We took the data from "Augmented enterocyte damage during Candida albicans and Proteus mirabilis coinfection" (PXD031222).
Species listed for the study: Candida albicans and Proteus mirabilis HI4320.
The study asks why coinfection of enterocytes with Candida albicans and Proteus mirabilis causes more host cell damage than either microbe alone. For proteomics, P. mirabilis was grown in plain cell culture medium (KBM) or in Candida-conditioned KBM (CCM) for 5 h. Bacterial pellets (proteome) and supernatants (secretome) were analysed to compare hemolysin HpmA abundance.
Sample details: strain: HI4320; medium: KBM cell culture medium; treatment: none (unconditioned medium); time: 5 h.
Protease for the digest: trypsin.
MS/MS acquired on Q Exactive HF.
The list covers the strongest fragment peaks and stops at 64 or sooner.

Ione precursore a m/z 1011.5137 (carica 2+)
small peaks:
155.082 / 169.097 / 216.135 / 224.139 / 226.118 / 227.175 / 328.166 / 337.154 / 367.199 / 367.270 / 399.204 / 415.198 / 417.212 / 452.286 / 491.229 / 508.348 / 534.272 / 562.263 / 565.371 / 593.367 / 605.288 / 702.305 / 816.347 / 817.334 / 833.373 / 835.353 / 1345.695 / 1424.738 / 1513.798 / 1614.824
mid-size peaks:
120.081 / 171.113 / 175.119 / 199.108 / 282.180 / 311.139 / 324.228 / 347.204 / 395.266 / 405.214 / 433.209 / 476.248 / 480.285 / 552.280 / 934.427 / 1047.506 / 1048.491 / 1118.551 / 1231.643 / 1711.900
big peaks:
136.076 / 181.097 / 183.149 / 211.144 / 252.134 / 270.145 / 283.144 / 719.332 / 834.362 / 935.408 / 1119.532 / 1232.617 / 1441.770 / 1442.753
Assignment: YFPTAPILALTN[+0.9840]NEETAR
Estimated probability: 0.98
Mods: deamidation on N12
Molecular formula: C91H140N22O30
Monoisotopic mass: 2021.0106 Da
Cleavages seen: 15 of 17
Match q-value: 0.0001
Protein: Pyruvate kinase (pykF, B4EWN5)
Taxon: Proteus mirabilis
Explained peaks: 175.119 [y1] | 347.204 [y3] | 476.248 [y4] | 605.288 [y5] | 719.332 [y6] | 834.362 [y7] | 935.408 [y8] | 1048.491 [y9] | 1119.532 [y10] | 1232.617 [y11] | 1345.695 [y12] | 1442.753 [y13] | 1513.798 [y14] | 1614.824 [y15] | 1711.900 [y16] | 311.139 [b2] | 702.305 [y6-17] | 816.347 [y7-18] | 817.334 [y7-17] | 1424.738 [y13-18] | 491.229 [b4-18] | 562.263 [b5-18] | 283.144 [a2] | 169.097 [int AP] | 171.113 [int PT-28] | 181.097 [int PT-18] | 183.149 [int PI-28] | 199.108 [int PT] | 211.144 [int PI] | 227.175 [int IL] | 252.134 [int PTA-18] | 270.145 [int PTA] | 282.180 [int API] | 324.228 [int PIL] | 367.199 [int PTAP] | 395.266 [int APIL] | 417.212 [int FPTA] | 480.285 [int PTAPI] | 508.348 [int PILAL] | 593.367 [int PTAPIL] | 120.081 [immonium F] | 136.076 [immonium Y]